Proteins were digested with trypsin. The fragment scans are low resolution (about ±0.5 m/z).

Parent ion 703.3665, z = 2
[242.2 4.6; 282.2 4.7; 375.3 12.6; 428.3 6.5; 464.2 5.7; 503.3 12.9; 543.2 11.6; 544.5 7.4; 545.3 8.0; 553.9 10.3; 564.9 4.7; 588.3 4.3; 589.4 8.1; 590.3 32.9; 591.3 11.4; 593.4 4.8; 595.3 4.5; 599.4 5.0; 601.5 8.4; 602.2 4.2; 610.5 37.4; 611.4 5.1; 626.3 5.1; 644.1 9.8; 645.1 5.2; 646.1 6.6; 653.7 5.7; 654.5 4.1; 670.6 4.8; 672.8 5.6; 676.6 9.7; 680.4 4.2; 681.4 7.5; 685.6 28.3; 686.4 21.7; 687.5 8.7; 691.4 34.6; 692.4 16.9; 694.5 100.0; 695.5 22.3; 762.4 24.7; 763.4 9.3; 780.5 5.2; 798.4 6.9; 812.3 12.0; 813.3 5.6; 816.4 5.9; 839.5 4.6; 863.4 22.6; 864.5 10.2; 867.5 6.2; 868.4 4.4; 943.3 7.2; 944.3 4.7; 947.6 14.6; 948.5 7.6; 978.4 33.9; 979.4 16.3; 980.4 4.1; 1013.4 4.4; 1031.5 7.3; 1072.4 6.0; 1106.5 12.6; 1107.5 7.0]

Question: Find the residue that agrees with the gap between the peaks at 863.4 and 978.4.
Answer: Difference 115.0, in line with aspartate (D) (residue mass 115.0).

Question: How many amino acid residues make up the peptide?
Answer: The peptide has 13 residues.

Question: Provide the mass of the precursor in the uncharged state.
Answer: From (m/z − 1.00728) × 2 we get 1404.718 Da.

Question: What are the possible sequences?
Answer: VSLQDTATSQSLR - very strong, 99%

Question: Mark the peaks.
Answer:
m/z 375.3: y3
m/z 503.3: y4
m/z 590.3: y5
m/z 691.4: y6
m/z 762.4: y7
m/z 863.4: y8
m/z 978.4: y9
m/z 1106.5: y10
m/z 553.9: y10(2+)
m/z 610.5: y11(2+)
m/z 428.3: b4
m/z 543.2: b5
m/z 816.4: b8
m/z 1031.5: b10
m/z 601.5: y11-H2O(2+)
m/z 282.2: b3-H2O
m/z 626.3: b6-H2O
m/z 798.4: b8-H2O
m/z 694.5: precursor-H2O(2+)
m/z 591.3: y5 13C
m/z 692.4: y6 13C
m/z 763.4: y7 13C
m/z 864.5: y8 13C
m/z 979.4: y9 13C
m/z 1107.5: y10 13C